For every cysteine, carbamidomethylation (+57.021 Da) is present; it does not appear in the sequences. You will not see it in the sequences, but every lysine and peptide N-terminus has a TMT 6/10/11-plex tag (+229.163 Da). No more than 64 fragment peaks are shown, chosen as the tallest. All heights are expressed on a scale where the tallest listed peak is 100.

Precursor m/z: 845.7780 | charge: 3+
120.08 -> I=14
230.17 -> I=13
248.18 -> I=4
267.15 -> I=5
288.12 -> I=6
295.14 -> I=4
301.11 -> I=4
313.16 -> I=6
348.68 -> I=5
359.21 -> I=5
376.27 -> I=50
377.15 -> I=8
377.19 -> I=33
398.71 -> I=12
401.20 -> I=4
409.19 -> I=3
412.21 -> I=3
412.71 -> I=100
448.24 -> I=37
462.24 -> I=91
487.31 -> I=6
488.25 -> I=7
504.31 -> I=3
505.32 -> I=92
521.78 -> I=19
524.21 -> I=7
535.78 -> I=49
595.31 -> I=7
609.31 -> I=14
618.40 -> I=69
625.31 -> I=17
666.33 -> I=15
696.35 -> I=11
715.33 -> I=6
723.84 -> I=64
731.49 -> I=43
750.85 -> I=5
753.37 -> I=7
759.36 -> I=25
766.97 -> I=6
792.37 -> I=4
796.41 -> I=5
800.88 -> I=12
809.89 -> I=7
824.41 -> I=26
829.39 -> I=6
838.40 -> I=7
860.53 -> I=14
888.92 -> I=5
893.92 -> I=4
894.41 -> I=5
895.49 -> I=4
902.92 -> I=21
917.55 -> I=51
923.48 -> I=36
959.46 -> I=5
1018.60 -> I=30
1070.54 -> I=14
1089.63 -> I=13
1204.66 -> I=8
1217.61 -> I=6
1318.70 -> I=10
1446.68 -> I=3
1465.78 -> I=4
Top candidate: EEHAGAVFFNDATGELIEK - 99%
PTMs: only the fixed ones; Chemical formula: C108[13C]8H177N25[15N]2O36; Calculated mass: 2534.3059 Da; Error: +2.5 ppm; Backbone bonds with an ion: 18 of 18; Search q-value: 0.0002; Taxon: Oceanidesulfovibrio marinus; Measured neutral mass: 2534.312 Da; Residues whose order the peaks leave open: none
Matched peaks:
| m/z | ion |
|---|---|
| 412.71 | b6 2+ |
| 505.32 | y2 |
| 462.24 | b7 2+ |
| 618.40 | y3 |
| 723.84 | b11 2+ |
| 917.55 | y6 |
| 376.27 | y1 |
| 535.78 | b8 2+ |
| 731.49 | y4 |
| 923.48 | b7 |
| 377.19 | b5 2+ |
| 1018.60 | y7 |
| 824.41 | b6 |
| 759.36 | b12 2+ |
| 902.92 | b15 2+ |
| 625.31 | b3 |
| 666.33 | b10 2+ |
| 1070.54 | b8 |
| 860.53 | y5 |
| 609.31 | b9 2+ |
| 120.08 | immonium F |
| 230.17 | tag ion |
| 1089.63 | y8 |
| 800.88 | b13-H2O 2+ |
| 696.35 | b4 |
| 1318.70 | y10 |
| 1204.66 | y9 |
| 377.15 | int. FND |
| 524.21 | int. FFND |
| 838.40 | b14 2+ |
| 809.89 | b13 2+ |
| 753.37 | b5 |
| 488.25 | b2 |
| 1217.61 | b9 |
| 829.39 | b14-H2O 2+ |
| 313.16 | b3 2+ |
| 288.12 | int. DAT |
| 487.31 | y2-H2O |
| 715.33 | b11-NH3 2+ |
| 959.46 | b16 2+ |
| 348.68 | b4 2+ |
| 750.85 | b12-NH3 2+ |
| 894.41 | b15-NH3 2+ |
| 796.41 | a6 |
| 359.21 | b1 |
| 267.15 | int. FF-CO |
| 893.92 | b15-H2O 2+ |
| 301.11 | int. NDA |
| 1465.78 | y11 |
| 401.20 | int. TGEL |
| 295.14 | int. FF |
| 1446.68 | b11 |
| 409.19 | int. FFN |

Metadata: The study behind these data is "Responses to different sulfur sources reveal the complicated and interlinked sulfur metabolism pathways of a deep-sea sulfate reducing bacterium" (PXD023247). The sample derives from Oceanidesulfovibrio marinus. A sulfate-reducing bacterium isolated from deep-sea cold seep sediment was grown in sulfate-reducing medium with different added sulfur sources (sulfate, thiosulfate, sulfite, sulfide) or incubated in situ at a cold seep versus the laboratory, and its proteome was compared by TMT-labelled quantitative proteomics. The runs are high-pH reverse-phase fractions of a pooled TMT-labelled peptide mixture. Sample conditions: run type: fraction series; strain: CS1; material: cells. The proteins underwent trypsin digestion. Mass spectrometer Q Exactive Plus, fragmentation HCD.